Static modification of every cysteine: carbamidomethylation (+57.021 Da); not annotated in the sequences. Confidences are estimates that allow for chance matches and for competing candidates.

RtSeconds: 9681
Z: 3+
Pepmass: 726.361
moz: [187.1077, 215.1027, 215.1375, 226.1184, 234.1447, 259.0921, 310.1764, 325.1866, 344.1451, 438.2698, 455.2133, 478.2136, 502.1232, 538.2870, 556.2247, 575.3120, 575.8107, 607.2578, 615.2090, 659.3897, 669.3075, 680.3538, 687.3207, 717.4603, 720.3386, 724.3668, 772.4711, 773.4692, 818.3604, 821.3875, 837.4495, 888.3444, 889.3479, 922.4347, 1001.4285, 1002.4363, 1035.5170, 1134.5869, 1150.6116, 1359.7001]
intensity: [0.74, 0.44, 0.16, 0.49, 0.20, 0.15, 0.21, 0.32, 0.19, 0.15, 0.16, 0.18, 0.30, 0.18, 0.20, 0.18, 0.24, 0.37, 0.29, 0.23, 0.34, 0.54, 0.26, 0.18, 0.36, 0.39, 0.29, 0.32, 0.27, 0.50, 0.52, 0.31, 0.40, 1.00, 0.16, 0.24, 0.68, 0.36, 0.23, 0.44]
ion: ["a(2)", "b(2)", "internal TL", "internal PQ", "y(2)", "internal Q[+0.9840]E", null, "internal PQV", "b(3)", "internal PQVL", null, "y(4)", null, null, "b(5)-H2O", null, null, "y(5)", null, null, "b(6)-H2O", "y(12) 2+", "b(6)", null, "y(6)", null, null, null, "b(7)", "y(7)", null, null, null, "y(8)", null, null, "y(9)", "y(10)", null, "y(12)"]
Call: DVQ[+0.9840]ETLMPQVLTTLEEDSK
Estimated probability: 0.99
PTMs: deamidation on Q3
Molecular formula: C92H153N21O37S
Cleavages seen: 12 of 18
Protein's organism: Homo sapiens
Stretches of unproven order: D1-V2, E4-L6, P8-Q9, E16-D17, S18-K19

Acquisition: Organism: Homo sapiens. Experimental condition: run type: fraction series; material: cell lysate tryptic digest; method: 2D SCX-RP UHPLC-MS/MS, long gradients; fraction: SCX 10 mM salt step. The peptides come from proteins digested with trypsin. Fragment ions were generated by HCD.